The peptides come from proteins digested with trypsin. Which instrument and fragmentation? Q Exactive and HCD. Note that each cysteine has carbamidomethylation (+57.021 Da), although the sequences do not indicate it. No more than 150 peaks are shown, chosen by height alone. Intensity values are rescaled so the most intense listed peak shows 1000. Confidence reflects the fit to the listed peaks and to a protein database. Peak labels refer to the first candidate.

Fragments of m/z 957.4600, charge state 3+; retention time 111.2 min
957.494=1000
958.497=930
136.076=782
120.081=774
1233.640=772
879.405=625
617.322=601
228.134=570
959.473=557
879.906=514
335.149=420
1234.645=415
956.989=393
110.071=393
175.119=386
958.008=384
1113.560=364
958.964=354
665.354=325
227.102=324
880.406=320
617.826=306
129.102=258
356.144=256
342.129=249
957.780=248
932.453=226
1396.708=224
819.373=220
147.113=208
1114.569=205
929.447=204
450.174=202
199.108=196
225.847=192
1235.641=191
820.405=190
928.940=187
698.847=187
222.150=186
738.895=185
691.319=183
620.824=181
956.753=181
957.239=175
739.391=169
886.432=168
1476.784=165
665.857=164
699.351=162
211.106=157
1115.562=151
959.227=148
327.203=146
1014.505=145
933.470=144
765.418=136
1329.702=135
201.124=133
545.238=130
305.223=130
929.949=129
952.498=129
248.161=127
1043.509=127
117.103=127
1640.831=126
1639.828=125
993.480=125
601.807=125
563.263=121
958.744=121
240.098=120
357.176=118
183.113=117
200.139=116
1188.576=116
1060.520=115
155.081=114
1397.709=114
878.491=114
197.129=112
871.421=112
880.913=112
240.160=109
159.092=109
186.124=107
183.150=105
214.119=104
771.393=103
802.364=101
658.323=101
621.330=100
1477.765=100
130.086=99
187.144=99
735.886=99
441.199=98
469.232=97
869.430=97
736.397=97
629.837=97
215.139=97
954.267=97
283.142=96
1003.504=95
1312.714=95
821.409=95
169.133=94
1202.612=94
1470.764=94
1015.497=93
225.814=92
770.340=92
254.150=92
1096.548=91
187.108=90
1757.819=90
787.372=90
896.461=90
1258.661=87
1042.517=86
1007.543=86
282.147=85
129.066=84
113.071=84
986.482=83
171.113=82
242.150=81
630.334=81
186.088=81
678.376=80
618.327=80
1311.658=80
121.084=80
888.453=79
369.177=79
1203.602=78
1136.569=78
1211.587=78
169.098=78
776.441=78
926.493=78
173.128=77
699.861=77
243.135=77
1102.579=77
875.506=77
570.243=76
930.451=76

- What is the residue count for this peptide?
  Its length is 24 residues.

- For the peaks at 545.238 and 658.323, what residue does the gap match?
  The separation is 113.085, consistent with leucine or isoleucine (L/I) at residue mass 113.084.

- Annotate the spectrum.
  - 175.12: y(1)
- 335.15: y(2)
- 450.17: y(3)
- 563.26: y(4)
- 691.32: y(5)
- 819.37: y(6)
- 932.45: y(7)
- 1060.52: y(8)
- 1188.58: y(9)
- 1757.82: y(14)
- 879.41: y(14)^2+
- 928.94: y(15)^2+
- 1042.52: y(17)^2+
- 545.24: b(5)
- 658.32: b(6)
- 787.37: b(7)
- 886.43: b(8)
- 1014.51: b(9)
- 1113.56: b(10)
- 802.36: y(6)-NH3
- 1043.51: y(8)-NH3
- 1211.59: y(20)-NH3^2+
- 770.34: b(7)-NH3
- 1096.55: b(10)-NH3
- 327.20: internal VQV
- 342.13: internal PED
- 357.18: internal ENL
- 441.20: internal VPED
- 570.24: internal PEDVE
- 879.91: y(14)^2+ iso1
- 880.41: y(14)^2+ iso2
- 880.91: y(14)^2+ iso3
- 929.45: y(15)^2+ iso1
- 929.95: y(15)^2+ iso2
- 930.45: y(15)^2+ iso3
- 1114.57: b(10) iso1

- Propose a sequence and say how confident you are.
  1. GMENLLEVQVPEDVEQQLQQLDCR (confidence 99%)

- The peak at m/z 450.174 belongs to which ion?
  The peak at m/z 450.174 is the ion y(3), which here means the last 3 residues (DCR), charge 1+.

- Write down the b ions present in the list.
  b5, b6, b7, b8, b9 and b10.